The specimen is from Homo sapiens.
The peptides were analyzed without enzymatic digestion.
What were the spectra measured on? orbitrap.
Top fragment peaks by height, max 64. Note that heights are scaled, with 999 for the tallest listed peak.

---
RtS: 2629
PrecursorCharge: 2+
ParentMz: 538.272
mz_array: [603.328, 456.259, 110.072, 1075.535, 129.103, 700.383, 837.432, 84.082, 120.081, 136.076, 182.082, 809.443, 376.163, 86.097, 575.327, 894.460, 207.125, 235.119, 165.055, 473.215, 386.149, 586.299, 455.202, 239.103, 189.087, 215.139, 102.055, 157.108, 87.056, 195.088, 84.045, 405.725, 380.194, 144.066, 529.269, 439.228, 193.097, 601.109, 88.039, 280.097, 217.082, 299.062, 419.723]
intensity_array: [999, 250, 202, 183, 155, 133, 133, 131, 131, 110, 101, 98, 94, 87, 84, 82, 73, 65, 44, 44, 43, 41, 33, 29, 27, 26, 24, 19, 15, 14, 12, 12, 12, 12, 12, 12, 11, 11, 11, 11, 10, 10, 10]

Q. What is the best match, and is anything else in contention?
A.
  RVAEFPHGY (99%)

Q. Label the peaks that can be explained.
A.
| m/z | ion |
|---|---|
| 182.08 | y1 |
| 239.10 | y2 |
| 376.16 | y3 |
| 473.22 | y4 |
| 456.26 | b4 |
| 603.33 | b5 |
| 700.38 | b6 |
| 837.43 | b7 |
| 894.46 | b8 |
| 455.20 | y4-H2O |
| 439.23 | b4-NH3 |
| 586.30 | b5-NH3 |
| 575.33 | a5 |
| 809.44 | a7 |
| 529.27 | precursor-H2O++ |
| 1075.54 | precursor |
| 195.09 | HG internal |
| 207.13 | PH-CO internal |
| 235.12 | PH internal |
| 84.05 | Imm-E-H2O |
| 102.06 | Imm-E |
| 110.07 | Imm-H |
| 120.08 | Imm-F |
| 136.08 | Imm-Y |

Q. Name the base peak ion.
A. The peak at m/z 603.328 is assigned to b5, which represents the first 5 residues (RVAEF), charge 1+.

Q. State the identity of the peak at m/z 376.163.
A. The peak at m/z 376.163 belongs to y3, i.e. the last 3 residues (HGY), charge 1+.

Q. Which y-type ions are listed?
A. y1, y2, y3 and y4.

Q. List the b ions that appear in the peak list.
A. b4, b5, b6, b7 and b8.